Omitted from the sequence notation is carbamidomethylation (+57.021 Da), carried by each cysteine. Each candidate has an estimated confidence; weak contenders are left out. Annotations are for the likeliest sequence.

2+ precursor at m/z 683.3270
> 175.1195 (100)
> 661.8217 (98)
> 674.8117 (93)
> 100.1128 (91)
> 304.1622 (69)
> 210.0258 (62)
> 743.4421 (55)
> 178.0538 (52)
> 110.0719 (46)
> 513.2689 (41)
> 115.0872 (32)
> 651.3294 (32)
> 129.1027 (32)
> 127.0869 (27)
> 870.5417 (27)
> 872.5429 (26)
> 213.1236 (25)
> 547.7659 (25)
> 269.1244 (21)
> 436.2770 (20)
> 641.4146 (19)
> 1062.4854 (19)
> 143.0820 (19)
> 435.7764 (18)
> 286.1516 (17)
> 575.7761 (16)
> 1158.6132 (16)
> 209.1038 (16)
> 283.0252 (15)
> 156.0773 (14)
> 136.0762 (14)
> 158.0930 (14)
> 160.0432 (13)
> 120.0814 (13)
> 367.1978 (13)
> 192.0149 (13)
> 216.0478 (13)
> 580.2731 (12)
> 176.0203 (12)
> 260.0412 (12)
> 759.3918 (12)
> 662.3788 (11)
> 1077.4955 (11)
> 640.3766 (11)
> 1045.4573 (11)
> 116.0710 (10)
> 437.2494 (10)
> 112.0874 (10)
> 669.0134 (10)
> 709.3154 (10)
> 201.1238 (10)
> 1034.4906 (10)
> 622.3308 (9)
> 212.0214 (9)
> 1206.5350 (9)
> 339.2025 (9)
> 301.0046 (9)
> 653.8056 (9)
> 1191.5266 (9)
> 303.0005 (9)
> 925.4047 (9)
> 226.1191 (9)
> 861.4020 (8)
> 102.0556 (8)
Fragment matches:
* 175.1195 = y(1)
* 304.1622 = y(2)
* 580.2731 = y(4)
* 709.3154 = y(5)
* 547.7659 = y(8)²⁺
* 143.0820 = b(1)
* 1062.4854 = b(8)
* 1191.5266 = b(9)
* 158.0930 = y(1)-NH3
* 286.1516 = y(2)-H2O
* 1077.4955 = y(8)-NH3
* 1206.5350 = y(9)-NH3
* 1045.4573 = b(8)-NH3
* 115.0872 = a(1)
* 1034.4906 = a(8)
* 674.8117 = prec-NH3²⁺
* 102.0556 = immonium E
* 112.0874 = immonium R-NH3
* 120.0814 = immonium F
Leading candidate: [Carbamyl]-VETQREFEER
Match confidence: strong
Precursor mass error: +5.4 ppm
Share of listed intensity explained: 33%
Protein: Putative Pyruvate decarboxylase (NITINOP_2195, A0A0S4KTS1)
Organism: Candidatus Nitrospira
Neutral mass: 1364.639 Da

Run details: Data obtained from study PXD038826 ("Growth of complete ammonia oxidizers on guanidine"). The sample derives from Candidatus Nitrospira inopinata. The digesting enzyme was trypsin. Instrument and fragmentation method: Q Exactive HF, HCD.